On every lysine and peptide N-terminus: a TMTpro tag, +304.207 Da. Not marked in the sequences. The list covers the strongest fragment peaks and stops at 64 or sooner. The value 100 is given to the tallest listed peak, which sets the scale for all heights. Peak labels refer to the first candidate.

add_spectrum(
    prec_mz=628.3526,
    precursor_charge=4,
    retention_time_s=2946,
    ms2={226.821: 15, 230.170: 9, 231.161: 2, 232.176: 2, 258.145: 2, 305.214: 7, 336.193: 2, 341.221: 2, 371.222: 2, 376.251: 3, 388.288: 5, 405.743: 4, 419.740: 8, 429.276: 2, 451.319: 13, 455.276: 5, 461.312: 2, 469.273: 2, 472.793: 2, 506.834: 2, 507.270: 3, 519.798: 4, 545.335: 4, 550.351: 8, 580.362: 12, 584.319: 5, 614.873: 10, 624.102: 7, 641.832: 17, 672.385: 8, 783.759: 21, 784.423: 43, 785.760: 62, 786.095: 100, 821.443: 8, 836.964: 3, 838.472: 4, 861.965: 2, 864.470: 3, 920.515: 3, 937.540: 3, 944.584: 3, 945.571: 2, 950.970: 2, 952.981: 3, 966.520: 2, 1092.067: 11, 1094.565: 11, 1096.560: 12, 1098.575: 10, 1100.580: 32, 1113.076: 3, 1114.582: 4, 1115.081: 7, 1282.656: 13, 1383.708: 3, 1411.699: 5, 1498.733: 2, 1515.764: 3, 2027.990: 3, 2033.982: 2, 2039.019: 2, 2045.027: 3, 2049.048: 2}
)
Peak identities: 451.319 y1; 580.362 y2; 506.834 y3++; 550.351 y4++; 614.873 y5++; 672.385 y6++; 836.964 y9++; 461.312 b1; 231.161 b1++; 838.472 b4; 419.740 b4++; 937.540 b5; 469.273 b5++; 519.798 b6++; 584.319 b7++; 1282.656 b8; 641.832 b8++; 1411.699 b9; 1498.733 b10; 545.335 b2-NH3; 821.443 b4-NH3; 920.515 b5-NH3; 1383.708 a9; 305.214 whole tag
Peptide call: RTFEVTEDESKEK
Confidence: 99%
Calculated mass: 2509.3846 Da
Precursor mass error: -1.3 ppm
Bond coverage: 10 of 12
Measured neutral mass: 2509.381 Da

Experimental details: Proteins were subjected to digestion with trypsin. Measurements were performed with Orbitrap Fusion Lumos as the instrument.